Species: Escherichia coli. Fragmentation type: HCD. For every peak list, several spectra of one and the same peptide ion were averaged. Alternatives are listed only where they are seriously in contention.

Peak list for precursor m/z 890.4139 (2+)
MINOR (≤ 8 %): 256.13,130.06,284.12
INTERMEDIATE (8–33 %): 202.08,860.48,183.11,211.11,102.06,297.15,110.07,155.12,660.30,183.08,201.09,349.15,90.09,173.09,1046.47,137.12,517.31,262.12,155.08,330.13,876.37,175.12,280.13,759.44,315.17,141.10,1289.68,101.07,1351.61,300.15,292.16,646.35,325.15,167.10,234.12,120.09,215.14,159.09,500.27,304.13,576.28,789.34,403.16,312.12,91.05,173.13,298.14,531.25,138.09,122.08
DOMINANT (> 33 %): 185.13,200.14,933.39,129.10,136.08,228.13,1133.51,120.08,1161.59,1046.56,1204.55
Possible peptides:
  NLSNFASLGSEC[Carbamidomethyl]TVDR[Label:13C(6)15N(4)]	0.99
Mods: carbamidomethylation on C12 and a heavy SILAC label on R16
Chemical formula: C66[13C]6H116N18[15N]4O28S
Share of listed intensity explained: 51%
Protein's organism: Escherichia coli
Order taken from the database: N1-L2, T13-V14
Ion assignments: 102.06 is immonium E, 120.08 is immonium F, 185.13 is y1, 200.14 is a2, 202.08 is internal SN, 211.11 is b2-NH3, 228.13 is b2, 234.12 is internal NF-CO, 262.12 is internal NF, 297.15 is b3-H2O, 298.14 is b3-NH3, 300.15 is y2, 315.17 is b3, 349.15 is internal SNF, 500.27 is y4, 576.28 is b5, 660.30 is y5, 789.34 is y6, 876.37 is y7, 933.39 is y8, 1046.47 is y9, 1133.51 is y10, 1204.55 is y11, 1351.61 is y12